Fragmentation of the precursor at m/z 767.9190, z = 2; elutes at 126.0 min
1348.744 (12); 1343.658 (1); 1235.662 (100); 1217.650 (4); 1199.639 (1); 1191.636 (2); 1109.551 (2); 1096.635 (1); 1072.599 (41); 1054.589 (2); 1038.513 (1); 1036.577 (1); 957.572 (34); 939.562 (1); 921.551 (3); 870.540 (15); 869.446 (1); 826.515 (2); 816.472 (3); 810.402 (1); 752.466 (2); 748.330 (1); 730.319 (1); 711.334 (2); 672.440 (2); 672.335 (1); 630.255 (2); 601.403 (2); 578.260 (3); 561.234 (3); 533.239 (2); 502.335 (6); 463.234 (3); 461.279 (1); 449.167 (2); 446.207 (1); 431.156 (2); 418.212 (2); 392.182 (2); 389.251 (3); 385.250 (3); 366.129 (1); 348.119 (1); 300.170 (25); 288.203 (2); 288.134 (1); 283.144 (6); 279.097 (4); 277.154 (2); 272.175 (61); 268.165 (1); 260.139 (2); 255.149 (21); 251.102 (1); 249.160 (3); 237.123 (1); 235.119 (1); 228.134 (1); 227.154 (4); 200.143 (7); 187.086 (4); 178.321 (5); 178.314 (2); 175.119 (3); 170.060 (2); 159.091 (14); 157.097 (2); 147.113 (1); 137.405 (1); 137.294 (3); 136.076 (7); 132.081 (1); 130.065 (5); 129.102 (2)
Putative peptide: WLYDSTPAVLTLR
Posterior probability: 0.90
Other candidates: WIYDSTPAVLTLR, probability 0.10
Leucine and isoleucine cannot be told apart here.
Monoisotopic mass: 1533.8191 Da; Neutral mass: 1533.823 Da; Residues whose order the peaks leave open: none
Peak annotations (top candidate):
| m/z | ion |
|---|---|
| 175.12 | y1 |
| 288.20 | y2 |
| 389.25 | y3 |
| 502.34 | y4 |
| 601.40 | y5 |
| 672.44 | y6 |
| 385.25 | y7 2+ |
| 870.54 | y8 |
| 957.57 | y9 |
| 1072.60 | y10 |
| 1235.66 | y11 |
| 1348.74 | y12 |
| 300.17 | b2 |
| 463.23 | b3 |
| 578.26 | b4 |
| 752.47 | y7-NH3 |
| 939.56 | y9-H2O |
| 1054.59 | y10-H2O |
| 1217.65 | y11-H2O |
| 748.33 | b6-H2O |
| 272.18 | a2 |
| 249.16 | int(LY-CO) |
| 251.10 | int(YD-CO) |
| 268.17 | int(PAV) |
| 277.15 | int(LY) |
| 279.10 | int(YD) |
| 348.12 | int(YDS-H2O) |
| 366.13 | int(YDS) |
| 392.18 | int(LYD) |
| 136.08 | immonium Y |
| 159.09 | immonium W |

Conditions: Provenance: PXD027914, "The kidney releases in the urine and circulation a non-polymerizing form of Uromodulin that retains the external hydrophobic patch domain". Enzyme used for proteolysis: trypsin. Fragmentation used: HCD.